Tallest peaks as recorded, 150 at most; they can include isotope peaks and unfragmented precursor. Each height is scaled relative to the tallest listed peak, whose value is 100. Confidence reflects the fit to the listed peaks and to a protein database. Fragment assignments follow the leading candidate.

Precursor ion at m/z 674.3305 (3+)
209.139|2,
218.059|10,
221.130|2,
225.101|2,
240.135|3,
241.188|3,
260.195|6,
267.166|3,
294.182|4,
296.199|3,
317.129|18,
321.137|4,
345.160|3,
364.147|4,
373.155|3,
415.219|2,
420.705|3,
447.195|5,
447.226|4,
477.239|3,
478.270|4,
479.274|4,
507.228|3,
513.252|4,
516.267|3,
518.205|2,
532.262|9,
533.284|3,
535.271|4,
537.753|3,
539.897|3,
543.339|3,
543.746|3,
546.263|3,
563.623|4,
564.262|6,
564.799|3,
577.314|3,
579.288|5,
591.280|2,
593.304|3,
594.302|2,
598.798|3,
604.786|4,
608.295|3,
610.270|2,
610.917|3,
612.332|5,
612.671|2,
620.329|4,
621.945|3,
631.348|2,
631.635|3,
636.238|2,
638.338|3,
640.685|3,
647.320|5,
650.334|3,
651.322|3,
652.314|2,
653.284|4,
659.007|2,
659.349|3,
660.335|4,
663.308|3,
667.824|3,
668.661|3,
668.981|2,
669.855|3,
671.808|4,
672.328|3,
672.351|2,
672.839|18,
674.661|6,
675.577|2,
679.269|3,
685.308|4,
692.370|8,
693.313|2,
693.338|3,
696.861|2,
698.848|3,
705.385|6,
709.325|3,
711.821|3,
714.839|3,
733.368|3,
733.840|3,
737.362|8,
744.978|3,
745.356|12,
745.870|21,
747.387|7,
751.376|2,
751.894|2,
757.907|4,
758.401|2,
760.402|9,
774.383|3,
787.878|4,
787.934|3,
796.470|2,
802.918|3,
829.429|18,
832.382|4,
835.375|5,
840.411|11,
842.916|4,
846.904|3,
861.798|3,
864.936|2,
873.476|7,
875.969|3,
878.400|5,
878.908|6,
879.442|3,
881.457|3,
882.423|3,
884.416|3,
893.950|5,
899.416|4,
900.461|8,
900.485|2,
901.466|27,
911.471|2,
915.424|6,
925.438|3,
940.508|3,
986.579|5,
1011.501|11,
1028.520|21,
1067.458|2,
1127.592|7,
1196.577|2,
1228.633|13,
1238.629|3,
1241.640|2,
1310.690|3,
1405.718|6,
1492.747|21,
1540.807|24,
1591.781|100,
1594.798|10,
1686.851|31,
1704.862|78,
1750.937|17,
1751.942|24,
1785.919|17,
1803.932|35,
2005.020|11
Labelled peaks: 260.195 (y2); 478.270 (y4); 593.304 (y5); 692.370 (y6); 829.429 (y7); 415.219 (y7++); 900.461 (y8); 1028.520 (y9); 1127.592 (y10); 1228.633 (y11); 672.328 (y12++); 745.870 (y13++); 1591.781 (y14); 1704.862 (y15); 1803.932 (y16); 218.059 (b2); 317.129 (b3); 714.839 (b13++); 1011.501 (y9-NH3); 737.362 (y13-NH3++); 787.878 (y14-NH3++); 1686.851 (y15-H2O); 1785.919 (y16-H2O); 893.950 (y16-NH3++); 513.252 (b5-H2O); 668.661 (p-NH3+++); 594.302 (y5 isotope)
Suggested sequence: GC[Carbamidomethyl]VLTFDTVQAHVDSMIK (0.99)
Elemental formula: C87H141N23O28S2
Monoisotopic mass: 2019.9758 Da
Mass error: -3.0 ppm
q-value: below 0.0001
From protein: Uncharacterized protein (EDS130_LOCUS7993, A0A813X3W5)
Precursor neutral mass: 2019.970 Da

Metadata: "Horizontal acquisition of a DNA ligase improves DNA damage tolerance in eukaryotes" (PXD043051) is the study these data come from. The material is from Adineta vaga. Enzyme used for proteolysis: trypsin. Data were collected on timsTOF Pro.